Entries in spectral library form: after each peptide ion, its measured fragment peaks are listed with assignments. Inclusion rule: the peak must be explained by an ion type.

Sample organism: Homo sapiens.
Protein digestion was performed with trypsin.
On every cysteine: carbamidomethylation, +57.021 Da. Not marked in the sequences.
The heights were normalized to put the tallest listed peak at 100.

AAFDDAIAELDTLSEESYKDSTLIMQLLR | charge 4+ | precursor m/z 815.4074
120.080 10 imm. F
217.083 9 internal DT
288.199 16 y2
401.286 18 y3
405.180 6 b4
520.199 13 b5
529.353 25 y4
591.239 18 b6
660.386 81 y5
704.317 26 b7
773.467 100 y6
775.361 9 b8
886.545 15 y7
904.409 24 b9
956.994 29 y16 2+
987.607 10 y8
1017.489 7 b10
1064.069 11 y18 2+
1074.643 14 y9
1121.558 10 y19 2+
1189.653 11 y10
1233.568 6 b12
1567.874 7 y13
2026.084 12 y17
2242.153 21 y19
2355.204 12 y20
2466.234 8 y21-H2O
2468.174 10 b23-H2O
2555.264 16 y22
ID confidence: 99%

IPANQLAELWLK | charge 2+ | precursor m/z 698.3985
159.091 16 imm. W
211.139 20 b2
260.198 27 y2
396.217 20 b4
413.249 16 internal LWL
524.279 42 b5
688.394 27 y5
708.400 16 b7
759.431 57 y6
837.442 57 b8
872.531 72 y7
950.532 28 b9
1114.616 37 y9
1185.664 29 y10
1249.678 24 b11
1265.680 18 y11-NH3
1282.701 100 y11
ID confidence: 99%